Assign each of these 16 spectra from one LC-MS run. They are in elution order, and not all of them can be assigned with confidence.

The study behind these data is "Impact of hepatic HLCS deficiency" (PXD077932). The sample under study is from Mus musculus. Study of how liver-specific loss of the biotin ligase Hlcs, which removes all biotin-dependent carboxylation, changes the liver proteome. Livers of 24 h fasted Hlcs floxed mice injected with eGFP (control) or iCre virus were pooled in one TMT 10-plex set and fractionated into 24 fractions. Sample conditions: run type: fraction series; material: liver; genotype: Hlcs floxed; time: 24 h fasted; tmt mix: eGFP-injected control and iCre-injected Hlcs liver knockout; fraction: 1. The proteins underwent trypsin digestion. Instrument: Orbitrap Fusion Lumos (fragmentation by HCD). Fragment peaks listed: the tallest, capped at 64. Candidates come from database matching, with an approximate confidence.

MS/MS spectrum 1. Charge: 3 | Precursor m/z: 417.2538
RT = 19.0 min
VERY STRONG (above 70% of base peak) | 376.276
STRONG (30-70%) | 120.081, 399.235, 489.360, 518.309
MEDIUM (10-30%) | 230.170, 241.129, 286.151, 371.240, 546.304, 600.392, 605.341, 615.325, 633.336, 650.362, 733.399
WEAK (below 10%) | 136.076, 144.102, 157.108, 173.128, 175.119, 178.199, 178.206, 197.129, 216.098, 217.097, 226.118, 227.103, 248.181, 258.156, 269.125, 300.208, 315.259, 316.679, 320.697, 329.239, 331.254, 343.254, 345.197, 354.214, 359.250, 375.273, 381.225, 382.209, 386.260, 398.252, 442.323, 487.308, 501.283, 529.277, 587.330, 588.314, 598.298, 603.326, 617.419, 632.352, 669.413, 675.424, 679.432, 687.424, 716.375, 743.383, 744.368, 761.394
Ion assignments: 376.276 y1; 489.360 y2; 617.419 y3; 286.151 b2; 399.235 b3; 546.304 b4; 633.336 b5; 761.394 b6; 359.250 y1-17; 600.392 y3-17; 687.424 y4-17; 269.125 b2-17; 381.225 b3-18; 382.209 b3-17; 529.277 b4-17; 615.325 b5-18; 743.383 b6-18; 744.368 b6-17; 258.156 a2; 371.240 a3; 518.309 a4; 605.341 a5; 733.399 a6; 216.098 internal SQ; 120.081 imm F; 230.170 intact tag
Candidates: {"RELFSQIK[TMT6plex]": "99%"}
Molecular formula: C54[13C]4H97N14[15N]O15 | Intensity explained: 79% | Bonds covered: 6 of 7 | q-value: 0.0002 | Protein's organism: Mus musculus

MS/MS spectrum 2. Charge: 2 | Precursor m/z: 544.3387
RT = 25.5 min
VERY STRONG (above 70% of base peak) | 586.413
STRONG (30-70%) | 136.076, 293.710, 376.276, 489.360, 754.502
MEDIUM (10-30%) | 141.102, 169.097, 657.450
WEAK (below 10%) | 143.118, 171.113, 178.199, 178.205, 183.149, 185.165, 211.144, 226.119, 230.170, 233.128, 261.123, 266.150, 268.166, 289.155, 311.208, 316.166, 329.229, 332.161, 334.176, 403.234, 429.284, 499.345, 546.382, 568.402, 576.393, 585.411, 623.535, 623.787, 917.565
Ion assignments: 376.276 y1; 489.360 y2; 586.413 y3; 657.450 y4; 329.229 y4(2+); 754.502 y5; 917.565 y6; 171.113 b2; 334.176 b3; 568.402 y3-18; 316.166 b3-18; 143.118 a2; 141.102 internal PA-28; 169.097 internal PA; 183.149 internal PL-28; 211.144 internal PL; 233.128 internal YP-28; 261.123 internal YP; 266.150 internal PAP; 332.161 internal YPA; 136.076 imm Y; 230.170 intact tag
Candidates: {"GLYPAPLK[TMT6plex]": "99%"}
Molecular formula: C50[13C]4H87N10[15N]O12 | Intensity explained: 82% | Bonds covered: 6 of 7 | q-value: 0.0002 | Protein's organism: Mus musculus

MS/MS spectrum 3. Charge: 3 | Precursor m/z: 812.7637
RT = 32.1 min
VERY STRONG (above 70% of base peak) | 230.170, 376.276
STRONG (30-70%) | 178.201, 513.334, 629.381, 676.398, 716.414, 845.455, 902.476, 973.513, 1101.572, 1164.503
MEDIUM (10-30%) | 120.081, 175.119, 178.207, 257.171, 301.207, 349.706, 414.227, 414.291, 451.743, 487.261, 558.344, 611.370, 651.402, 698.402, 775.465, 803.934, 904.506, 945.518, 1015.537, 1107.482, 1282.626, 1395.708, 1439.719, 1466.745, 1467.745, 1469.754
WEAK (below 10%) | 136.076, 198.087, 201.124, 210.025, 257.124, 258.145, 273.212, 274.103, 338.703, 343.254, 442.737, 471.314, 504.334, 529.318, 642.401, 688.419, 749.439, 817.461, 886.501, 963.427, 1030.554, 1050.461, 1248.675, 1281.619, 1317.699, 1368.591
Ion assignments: -
Candidates: unassigned

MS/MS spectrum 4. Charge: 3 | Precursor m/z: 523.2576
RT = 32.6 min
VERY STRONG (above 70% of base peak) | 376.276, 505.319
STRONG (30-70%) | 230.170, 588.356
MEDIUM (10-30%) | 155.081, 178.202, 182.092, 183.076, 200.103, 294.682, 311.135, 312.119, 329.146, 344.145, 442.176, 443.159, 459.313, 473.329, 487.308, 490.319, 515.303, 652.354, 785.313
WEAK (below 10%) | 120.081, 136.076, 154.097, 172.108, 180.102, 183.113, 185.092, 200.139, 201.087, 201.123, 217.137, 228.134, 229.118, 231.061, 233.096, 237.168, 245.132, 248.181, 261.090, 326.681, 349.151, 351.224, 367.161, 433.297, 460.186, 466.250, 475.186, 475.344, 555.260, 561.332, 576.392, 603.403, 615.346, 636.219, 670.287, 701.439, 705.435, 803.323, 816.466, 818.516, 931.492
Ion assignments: 376.276 y1; 505.319 y2; 652.354 y3; 326.681 y3(2+); 200.103 b2; 329.146 b3; 460.186 b4; 803.323 b7; 487.308 y2-18; 588.356 y3-64; 294.682 y3-64(2+); 701.439 y4-64; 816.466 y5-64; 931.492 y6-64; 182.092 b2-18; 183.076 b2-17; 311.135 b3-18; 312.119 b3-17; 442.176 b4-18; 443.159 b4-17; 555.260 b5-18; 670.287 b6-18; 785.313 b7-18; 172.108 a2; 201.087 internal AE; 201.123 internal LD-28; 217.137 internal ML-28; 229.118 internal LD; 231.061 internal DD; 233.096 internal EM-28; 245.132 internal ML; 261.090 internal EM; 344.145 internal LDD; 475.186 internal MLDD; 230.170 intact tag
Candidates: {"QAEMLDDLM[Oxidation]EK[TMT6plex]": "99%"}
Molecular formula: C62[13C]4H111N14[15N]O24S2 | Intensity explained: 72% | Bonds covered: 7 of 10 | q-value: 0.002 | Protein's organism: Mus musculus

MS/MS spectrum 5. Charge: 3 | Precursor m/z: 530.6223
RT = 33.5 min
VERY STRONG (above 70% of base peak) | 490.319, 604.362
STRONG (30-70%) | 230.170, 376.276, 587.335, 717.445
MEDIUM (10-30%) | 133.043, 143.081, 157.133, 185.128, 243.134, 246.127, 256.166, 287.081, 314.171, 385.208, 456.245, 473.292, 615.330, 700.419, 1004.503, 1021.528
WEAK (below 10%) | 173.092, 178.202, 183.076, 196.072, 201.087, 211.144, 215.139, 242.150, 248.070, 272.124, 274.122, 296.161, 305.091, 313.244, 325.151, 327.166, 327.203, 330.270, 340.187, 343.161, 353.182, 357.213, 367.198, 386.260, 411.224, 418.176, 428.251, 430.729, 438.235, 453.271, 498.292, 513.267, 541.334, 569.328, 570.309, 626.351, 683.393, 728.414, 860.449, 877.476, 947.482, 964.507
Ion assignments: 376.276 y1; 490.319 y2; 604.362 y3; 717.445 y4; 877.476 y5; 964.507 y6; 1021.528 y7; 143.081 b2; 256.166 b3; 385.208 b4; 456.245 b5; 569.328 b6; 626.351 b7; 473.292 y2-17; 587.335 y3-17; 700.419 y4-17; 860.449 y5-17; 430.729 y5-17(2+); 947.482 y6-17; 1004.503 y7-17; 367.198 b4-18; 438.235 b5-18; 357.213 a4; 428.251 a5; 541.334 a6; 157.133 internal AL-28; 173.092 internal EA-28; 183.076 internal EA-18; 185.128 internal AL; 201.087 internal EA; 215.139 internal LE-28; 242.150 internal ALG; 243.134 internal LE; 246.127 internal C[Carbamidomethyl]L-28; 248.070 internal SC[Carbamidomethyl]; 274.122 internal C[Carbamidomethyl]L; 287.081 internal GSC[Carbamidomethyl]-18; 296.161 internal ALE-18; 305.091 internal GSC[Carbamidomethyl]; 314.171 internal ALE; 418.176 internal LGSC[Carbamidomethyl]; 133.043 imm C(cam); 230.170 intact tag
Candidates: {"AALEALGSC[Carbamidomethyl]LNNK[TMT6plex]": "99%"}
Molecular formula: C64[13C]4H117N18[15N]O22S | Intensity explained: 86% | Bonds covered: 11 of 12 | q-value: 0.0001 | Protein's organism: Mus musculus

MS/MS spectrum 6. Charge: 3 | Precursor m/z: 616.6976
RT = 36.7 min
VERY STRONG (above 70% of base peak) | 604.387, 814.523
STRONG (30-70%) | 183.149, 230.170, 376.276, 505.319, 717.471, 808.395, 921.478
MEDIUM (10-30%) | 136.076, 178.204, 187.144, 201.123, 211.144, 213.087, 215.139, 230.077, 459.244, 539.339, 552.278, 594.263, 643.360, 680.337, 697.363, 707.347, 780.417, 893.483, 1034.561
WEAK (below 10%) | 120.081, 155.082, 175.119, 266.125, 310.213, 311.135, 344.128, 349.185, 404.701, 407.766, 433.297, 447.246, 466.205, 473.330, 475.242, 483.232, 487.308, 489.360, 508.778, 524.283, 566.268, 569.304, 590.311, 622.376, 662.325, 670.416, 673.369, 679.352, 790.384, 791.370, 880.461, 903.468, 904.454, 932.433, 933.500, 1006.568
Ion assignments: 376.276 y1; 505.319 y2; 604.387 y3; 717.471 y4; 814.523 y5; 407.766 y5(2+); 215.139 b2; 552.278 b5; 680.337 b6; 808.395 b7; 404.701 b7(2+); 921.478 b8; 1034.561 b9; 487.308 y2-18; 662.325 b6-18; 790.384 b7-18; 791.370 b7-17; 903.468 b8-18; 904.454 b8-17; 508.778 b9-18(2+); 187.144 a2; 524.283 a5; 893.483 a8; 1006.568 a9; 183.149 internal IP-28; 211.144 internal IP; 266.125 internal HQ; 310.213 internal PLV; 466.205 internal AEHQ; 230.170 intact tag
Candidates: {"TLAEHQQLIPLVEK[TMT6plex]": "99%"}
Molecular formula: C81[13C]4H143N20[15N]O24 | Intensity explained: 72% | Bonds covered: 10 of 13 | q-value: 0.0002 | Protein's organism: Mus musculus

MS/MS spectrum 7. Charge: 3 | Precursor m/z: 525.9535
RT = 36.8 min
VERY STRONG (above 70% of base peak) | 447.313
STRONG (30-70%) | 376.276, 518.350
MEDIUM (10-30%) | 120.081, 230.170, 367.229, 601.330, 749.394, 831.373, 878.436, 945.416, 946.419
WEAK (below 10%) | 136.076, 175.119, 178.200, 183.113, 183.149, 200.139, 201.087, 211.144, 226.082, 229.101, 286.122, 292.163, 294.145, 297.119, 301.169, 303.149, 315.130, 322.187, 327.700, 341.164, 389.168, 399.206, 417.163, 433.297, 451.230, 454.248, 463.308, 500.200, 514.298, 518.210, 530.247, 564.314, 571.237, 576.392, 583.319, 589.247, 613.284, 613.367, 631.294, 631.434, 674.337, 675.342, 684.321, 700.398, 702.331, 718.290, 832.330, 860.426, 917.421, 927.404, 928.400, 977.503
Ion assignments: 376.276 y1; 447.313 y2; 518.350 y3; 631.434 y4; 211.144 b2; 399.206 b4; 530.247 b5; 631.294 b6; 702.331 b7; 831.373 b8; 945.416 b9; 613.284 b6-18; 684.321 b7-18; 927.404 b9-18; 183.149 a2; 674.337 a7; 917.421 a9; 201.087 internal AE; 229.101 internal PM; 286.122 internal PMG; 297.119 internal AEN-18; 315.130 internal AEN; 417.163 internal PMGM; 518.210 internal PMGMT; 589.247 internal PMGMTA; 230.170 intact tag
Candidates: {"LPMGMTAENLAAK[TMT6plex]": "99%"}
Molecular formula: C65[13C]4H119N16[15N]O20S2 | Intensity explained: 61% | Bonds covered: 10 of 12 | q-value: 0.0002 | Protein's organism: Mus musculus

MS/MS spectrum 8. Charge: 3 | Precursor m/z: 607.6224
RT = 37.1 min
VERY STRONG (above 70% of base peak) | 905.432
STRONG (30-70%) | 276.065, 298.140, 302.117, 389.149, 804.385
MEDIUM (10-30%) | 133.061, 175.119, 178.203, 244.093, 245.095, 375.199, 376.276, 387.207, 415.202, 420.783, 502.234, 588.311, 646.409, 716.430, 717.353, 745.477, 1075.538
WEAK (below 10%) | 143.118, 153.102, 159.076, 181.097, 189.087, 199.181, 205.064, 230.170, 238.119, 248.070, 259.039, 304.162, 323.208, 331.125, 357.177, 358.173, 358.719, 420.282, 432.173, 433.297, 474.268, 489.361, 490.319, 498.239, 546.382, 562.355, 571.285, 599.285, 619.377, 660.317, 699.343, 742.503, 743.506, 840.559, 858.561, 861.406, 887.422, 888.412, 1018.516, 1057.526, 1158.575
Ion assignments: 175.119 y1; 304.162 y2; 375.199 y3; 474.268 y4; 588.311 y5; 717.353 y6; 804.385 y7; 905.432 y8; 1018.516 y9; 1075.538 y10; 660.317 y12(2+); 276.065 b2; 389.149 b3; 502.234 b4; 599.285 b5; 358.173 y3-17; 571.285 y5-17; 699.343 y6-18; 887.422 y8-18; 888.412 y8-17; 1057.526 y10-18; 1158.575 y11-64; 248.070 a2; 189.087 internal TS; 205.064 internal M[Oxidation]G; 244.093 internal EN; 245.095 internal PM[Oxidation]; 302.117 internal PM[Oxidation]G; 331.125 internal SEN; 387.207 internal C[Carbamidomethyl]LI; 415.202 internal IPM[Oxidation]G; 432.173 internal TSEN
Candidates: {"DC[Carbamidomethyl]LIPM[Oxidation]GITSENVAER": "98%"}
Molecular formula: C74H125N21O28S2 | Intensity explained: 67% | Bonds covered: 14 of 15 | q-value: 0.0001 | Protein's organism: Mus musculus

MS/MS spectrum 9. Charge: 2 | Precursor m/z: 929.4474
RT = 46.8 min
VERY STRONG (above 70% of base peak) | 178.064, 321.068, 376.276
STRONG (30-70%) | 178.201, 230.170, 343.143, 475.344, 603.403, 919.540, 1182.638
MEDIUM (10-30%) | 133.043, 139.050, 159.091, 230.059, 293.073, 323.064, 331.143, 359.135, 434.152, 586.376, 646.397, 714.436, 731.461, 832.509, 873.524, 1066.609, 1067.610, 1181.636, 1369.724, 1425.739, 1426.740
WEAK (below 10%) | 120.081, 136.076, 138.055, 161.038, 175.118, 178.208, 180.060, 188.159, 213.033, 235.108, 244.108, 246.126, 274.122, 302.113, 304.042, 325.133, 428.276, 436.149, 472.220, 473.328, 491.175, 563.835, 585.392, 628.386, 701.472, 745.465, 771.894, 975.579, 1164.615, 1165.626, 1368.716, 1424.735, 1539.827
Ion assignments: 376.276 y1; 475.344 y2; 603.403 y3; 731.461 y4; 832.509 y5; 919.540 y6; 1066.609 y7; 1181.636 y8; 1424.735 y10; 321.068 b2; 434.152 b3; 491.175 b4; 585.392 y3-18; 586.376 y3-17; 714.436 y4-17; 1164.615 y8-17; 133.043 a1; 293.073 a2; 235.108 internal FS; 244.108 internal GW; 246.126 internal C[Carbamidomethyl]L-28; 274.122 internal C[Carbamidomethyl]L; 302.113 internal WD; 331.143 internal C[Carbamidomethyl]LG; 359.135 internal GWD; 472.220 internal LGWD; 120.081 imm F; 159.091 imm W; 230.170 intact tag; 1067.610 y7 iso1; 1165.626 y8-17 iso1; 1182.638 y8 iso1
Candidates: {"C[Carbamidomethyl]C[Carbamidomethyl]LGWDFSTQQVK[TMT6plex]": "99%"}
Molecular formula: C78[13C]4H125N20[15N]O24S2 | Intensity explained: 63% | Bonds covered: 11 of 12 | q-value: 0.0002 | Protein's organism: Mus musculus

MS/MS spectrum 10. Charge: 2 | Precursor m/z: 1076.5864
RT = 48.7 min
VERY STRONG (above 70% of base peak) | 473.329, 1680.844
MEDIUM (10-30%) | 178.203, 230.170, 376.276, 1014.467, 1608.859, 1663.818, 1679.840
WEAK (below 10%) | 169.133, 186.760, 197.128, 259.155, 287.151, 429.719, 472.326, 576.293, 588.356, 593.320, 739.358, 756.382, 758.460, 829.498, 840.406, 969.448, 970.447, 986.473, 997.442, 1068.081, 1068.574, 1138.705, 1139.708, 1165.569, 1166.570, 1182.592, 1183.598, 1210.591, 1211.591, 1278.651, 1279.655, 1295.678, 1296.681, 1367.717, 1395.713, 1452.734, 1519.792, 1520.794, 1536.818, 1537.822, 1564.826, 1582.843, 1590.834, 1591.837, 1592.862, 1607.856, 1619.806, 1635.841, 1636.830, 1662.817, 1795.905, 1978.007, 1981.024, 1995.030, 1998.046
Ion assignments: 376.276 y1; 473.329 y2; 588.356 y3; 758.460 y5; 829.498 y6; 1138.705 y9; 1014.467 b8; 1210.591 b10; 1564.826 b14; 1679.840 b15; 287.151 b2-17; 997.442 b8-17; 1662.817 b15-17; 986.473 a8; 1182.592 a10; 1536.818 a14; 1068.081 precursor-17(2+); 230.170 intact tag; 1068.574 precursor-17(2+) iso1; 1139.708 y9 iso1; 1183.598 a10 iso1; 1211.591 b10 iso1
Candidates: {"RFGPYYTEPVIAGLDPK[TMT6plex]": "90%"}
Molecular formula: C99[13C]4H155N22[15N]O27 | Intensity explained: 46% | Bonds covered: 7 of 16 | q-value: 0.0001 | Protein's organism: Mus musculus

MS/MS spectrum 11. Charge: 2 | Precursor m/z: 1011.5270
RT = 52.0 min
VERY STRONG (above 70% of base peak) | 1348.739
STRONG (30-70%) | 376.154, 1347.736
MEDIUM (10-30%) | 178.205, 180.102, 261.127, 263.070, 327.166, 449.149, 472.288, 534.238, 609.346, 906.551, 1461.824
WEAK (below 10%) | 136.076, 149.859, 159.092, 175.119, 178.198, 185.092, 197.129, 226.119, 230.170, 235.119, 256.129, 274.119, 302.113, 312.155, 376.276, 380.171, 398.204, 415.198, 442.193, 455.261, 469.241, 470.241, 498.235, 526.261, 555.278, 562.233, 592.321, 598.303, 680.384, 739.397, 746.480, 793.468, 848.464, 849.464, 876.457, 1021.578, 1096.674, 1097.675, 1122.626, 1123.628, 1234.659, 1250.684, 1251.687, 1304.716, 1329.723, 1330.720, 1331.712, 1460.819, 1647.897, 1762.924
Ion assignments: 175.119 y1; 472.288 y4; 609.346 y5; 680.384 y6; 793.468 y7; 906.551 y8; 1021.578 y9; 1122.626 y10; 1250.684 y11; 1347.736 y12; 1460.819 y13; 261.127 b2; 376.154 b3; 562.233 b4; 455.261 y4-17; 592.321 y5-17; 1329.723 y12-18; 1330.720 y12-17; 197.129 b2-64; 312.155 b3-64; 498.235 b4-64; 534.238 a4; 327.166 internal PQT; 415.198 internal DWL; 442.193 internal PQTD; 449.149 internal M[Oxidation]DW; 555.278 internal PQTDL; 159.092 imm W; 1123.628 y10 iso1; 1251.687 y11 iso1; 1331.712 y12-17 iso1
Candidates: {"IM[Oxidation]DWLPQTDLLAHPSIR": "99%"}
Molecular formula: C91H144N24O26S | Intensity explained: 50% | Bonds covered: 13 of 16 | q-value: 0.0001 | Protein's organism: Mus musculus

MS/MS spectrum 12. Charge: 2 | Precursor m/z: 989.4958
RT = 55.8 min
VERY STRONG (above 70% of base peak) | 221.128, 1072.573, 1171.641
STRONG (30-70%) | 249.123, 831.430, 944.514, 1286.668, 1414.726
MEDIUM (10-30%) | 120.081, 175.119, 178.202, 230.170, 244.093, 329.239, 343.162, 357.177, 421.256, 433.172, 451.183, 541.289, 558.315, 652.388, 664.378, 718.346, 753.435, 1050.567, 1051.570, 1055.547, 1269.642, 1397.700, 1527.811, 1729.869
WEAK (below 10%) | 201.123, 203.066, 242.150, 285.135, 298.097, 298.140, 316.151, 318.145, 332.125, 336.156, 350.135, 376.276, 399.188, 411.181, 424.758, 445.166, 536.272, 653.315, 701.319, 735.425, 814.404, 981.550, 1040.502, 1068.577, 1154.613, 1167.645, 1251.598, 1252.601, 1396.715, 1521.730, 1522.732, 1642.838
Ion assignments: 175.119 y1; 421.256 y3; 558.315 y4; 718.346 y5; 831.430 y6; 944.514 y7; 1072.573 y8; 1171.641 y9; 1286.668 y10; 1414.726 y11; 1527.811 y12; 1642.838 y13; 1729.869 y14; 249.123 b2; 336.156 b3; 451.183 b4; 541.289 y4-17; 701.319 y5-17; 814.404 y6-17; 1055.547 y8-17; 1154.613 y9-17; 1269.642 y10-17; 1396.715 y11-18; 1397.700 y11-17; 318.145 b3-18; 433.172 b4-18; 221.128 a2; 203.066 internal SD; 242.150 internal IQ; 244.093 internal QD; 285.135 internal HF; 298.097 internal C[Carbamidomethyl]H; 298.140 internal SDI-18; 316.151 internal SDI; 332.125 internal FSD-18; 343.162 internal QDV; 350.135 internal FSD; 357.177 internal DIQ; 411.181 internal LC[Carbamidomethyl]H; 445.166 internal C[Carbamidomethyl]HF; 120.081 imm F
Candidates: {"TFSDIQDVQILC[Carbamidomethyl]HFVR": "99%"}
Molecular formula: C88H136N24O26S | Intensity explained: 79% | Bonds covered: 13 of 15 | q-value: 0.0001 | Protein's organism: Mus musculus

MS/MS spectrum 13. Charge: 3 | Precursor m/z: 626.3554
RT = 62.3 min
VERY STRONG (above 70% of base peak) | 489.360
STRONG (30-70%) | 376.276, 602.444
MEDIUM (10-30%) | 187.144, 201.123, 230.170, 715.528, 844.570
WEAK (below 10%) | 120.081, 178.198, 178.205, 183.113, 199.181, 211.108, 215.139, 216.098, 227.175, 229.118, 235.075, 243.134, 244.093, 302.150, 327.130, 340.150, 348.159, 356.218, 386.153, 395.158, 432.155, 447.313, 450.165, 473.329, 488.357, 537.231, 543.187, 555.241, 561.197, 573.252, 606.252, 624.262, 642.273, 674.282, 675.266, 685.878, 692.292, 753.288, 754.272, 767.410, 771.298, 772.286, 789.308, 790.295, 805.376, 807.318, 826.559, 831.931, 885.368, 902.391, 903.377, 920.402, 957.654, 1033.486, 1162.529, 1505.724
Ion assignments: 376.276 y1; 489.360 y2; 602.444 y3; 715.528 y4; 844.570 y5; 957.654 y6; 229.118 b2; 573.252 b5; 807.318 b7; 920.402 b8; 1033.486 b9; 1162.529 b10; 826.559 y5-18; 211.108 b2-18; 340.150 b3-18; 555.241 b5-18; 642.273 b6-18; 789.308 b7-18; 790.295 b7-17; 902.391 b8-18; 903.377 b8-17; 201.123 a2; 199.181 internal IL-28; 215.139 internal LE-28; 216.098 internal NT; 227.175 internal IL; 235.075 internal SM[Oxidation]; 243.134 internal LE; 244.093 internal EN; 348.159 internal SM[Oxidation]I; 356.218 internal ILE; 450.165 internal NTSM[Oxidation]; 230.170 intact tag
Candidates: {"EVENTSM[Oxidation]ILELIIK[TMT6plex]": "99%"}
Molecular formula: C80[13C]4H146N17[15N]O27S | Intensity explained: 77% | Bonds covered: 9 of 13 | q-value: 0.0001 | Protein's organism: Mus musculus

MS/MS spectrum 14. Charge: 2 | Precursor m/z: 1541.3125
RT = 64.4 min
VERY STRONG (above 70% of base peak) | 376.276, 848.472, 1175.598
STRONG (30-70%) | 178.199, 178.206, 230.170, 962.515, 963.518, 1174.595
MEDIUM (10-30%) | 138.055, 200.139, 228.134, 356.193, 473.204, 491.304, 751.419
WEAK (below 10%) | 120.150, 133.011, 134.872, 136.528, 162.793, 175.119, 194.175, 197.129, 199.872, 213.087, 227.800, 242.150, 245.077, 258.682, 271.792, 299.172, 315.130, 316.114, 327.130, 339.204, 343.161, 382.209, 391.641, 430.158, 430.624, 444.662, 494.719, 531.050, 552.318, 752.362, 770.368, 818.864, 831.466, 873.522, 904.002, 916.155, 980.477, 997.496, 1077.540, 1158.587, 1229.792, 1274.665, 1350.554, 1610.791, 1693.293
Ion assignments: 376.276 y1; 491.304 y2; 751.419 y4; 848.472 y5; 962.515 y6; 1077.540 y7; 1174.595 y8; 228.134 b2; 356.193 b3; 770.368 b7; 997.496 b9; 752.362 b7-18; 980.477 b9-17; 200.139 a2; 197.129 internal VP; 213.087 internal PD; 242.150 internal IQ; 245.077 internal DE; 299.172 internal ANL; 315.130 internal EAN; 316.114 internal DEA; 327.130 internal PDN; 343.161 internal QVD; 430.158 internal DEAN; 473.204 internal PPYD; 230.170 intact tag; 963.518 y6 iso1; 1175.598 y8 iso1
Candidates: {"NIQVDEANLLTWQGLIVPDNPPYDK[TMT6plex]": "90%"}
Molecular formula: C137[13C]4H218N33[15N]O43 | Intensity explained: 68% | Bonds covered: 11 of 24 | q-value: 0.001 | Protein's organism: Mus musculus

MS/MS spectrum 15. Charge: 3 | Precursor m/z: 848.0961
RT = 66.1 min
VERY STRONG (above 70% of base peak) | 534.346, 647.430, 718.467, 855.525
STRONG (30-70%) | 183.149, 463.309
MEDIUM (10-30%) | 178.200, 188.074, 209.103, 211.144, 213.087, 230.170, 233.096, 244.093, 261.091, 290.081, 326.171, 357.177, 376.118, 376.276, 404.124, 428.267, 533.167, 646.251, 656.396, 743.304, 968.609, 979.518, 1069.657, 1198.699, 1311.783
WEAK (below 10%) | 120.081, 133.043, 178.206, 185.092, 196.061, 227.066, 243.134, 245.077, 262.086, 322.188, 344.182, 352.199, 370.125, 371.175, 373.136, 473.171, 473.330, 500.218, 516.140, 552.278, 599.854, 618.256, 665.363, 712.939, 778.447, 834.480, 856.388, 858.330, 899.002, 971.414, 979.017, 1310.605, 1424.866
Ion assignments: 376.276 y1; 463.309 y2; 534.346 y3; 647.430 y4; 718.467 y5; 855.525 y6; 428.267 y6(2+); 968.609 y7; 1069.657 y8; 1198.699 y9; 599.854 y9(2+); 1311.783 y10; 656.396 y10(2+); 1424.866 y11; 712.939 y11(2+); 834.480 y13(2+); 899.002 y14(2+); 979.017 y15(2+); 261.091 b2; 376.118 b3; 473.171 b4; 233.096 a2; 183.149 internal PI-28; 185.092 internal DP-28; 209.103 internal HA; 211.144 internal PI; 213.087 internal DP; 227.066 internal ED-18; 243.134 internal EI; 244.093 internal EN; 245.077 internal ED; 262.086 internal C[Carbamidomethyl]E-28; 290.081 internal C[Carbamidomethyl]E; 322.188 internal LHA; 326.171 internal DPI; 344.182 internal LET; 352.199 internal TLH; 357.177 internal NEI; 371.175 internal PIC[Carbamidomethyl]; 373.136 internal ENE; 404.124 internal C[Carbamidomethyl]EN; 500.218 internal PIC[Carbamidomethyl]E; 533.167 internal C[Carbamidomethyl]ENE; 743.304 internal PIC[Carbamidomethyl]ENE; 133.043 imm C(cam); 230.170 intact tag; 979.518 y15(2+) iso1
Candidates: {"MEDPIC[Carbamidomethyl]ENEILETLHAIASK[TMT6plex]": "99%"}
Molecular formula: C106[13C]4H181N26[15N]O37S2 | Intensity explained: 89% | Bonds covered: 17 of 19 | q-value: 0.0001 | Protein's organism: Mus musculus

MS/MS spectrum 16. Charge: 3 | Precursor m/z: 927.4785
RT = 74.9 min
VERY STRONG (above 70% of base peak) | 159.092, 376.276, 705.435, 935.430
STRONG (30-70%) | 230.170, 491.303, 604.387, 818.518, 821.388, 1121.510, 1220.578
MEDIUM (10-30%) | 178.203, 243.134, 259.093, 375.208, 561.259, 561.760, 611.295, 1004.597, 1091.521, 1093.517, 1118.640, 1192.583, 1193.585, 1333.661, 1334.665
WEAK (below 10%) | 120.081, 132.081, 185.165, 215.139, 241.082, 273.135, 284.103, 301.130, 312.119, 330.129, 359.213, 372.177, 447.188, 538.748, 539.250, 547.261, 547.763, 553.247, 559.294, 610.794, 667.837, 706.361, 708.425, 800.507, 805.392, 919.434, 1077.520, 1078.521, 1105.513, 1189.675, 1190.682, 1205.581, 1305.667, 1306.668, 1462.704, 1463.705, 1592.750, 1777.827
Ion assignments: 376.276 y1; 491.303 y2; 604.387 y3; 705.435 y4; 818.518 y5; 1004.597 y6; 1118.640 y7; 1189.675 y8; 359.213 b1; 559.294 b3; 706.361 b4; 821.388 b5; 935.430 b6; 1121.510 b7; 1220.578 b8; 1333.661 b9; 1462.704 b10; 800.507 y5-18; 1093.517 a7; 1192.583 a8; 1305.667 a9; 215.139 internal LT; 241.082 internal EE-18; 243.134 internal IE; 259.093 internal EE; 273.135 internal NW-28; 301.130 internal NW; 312.119 internal EEA-18; 330.129 internal EEA; 372.177 internal IEE; 120.081 imm F; 159.092 imm W; 230.170 intact tag; 1190.682 y8 iso1; 1193.585 a8 iso1; 1306.668 a9 iso1; 1334.665 b9 iso1
Candidates: {"[TMT6plex]-EP[Oxidation]SFDNWVIEEANWLTLDK[TMT6plex]": "70%"}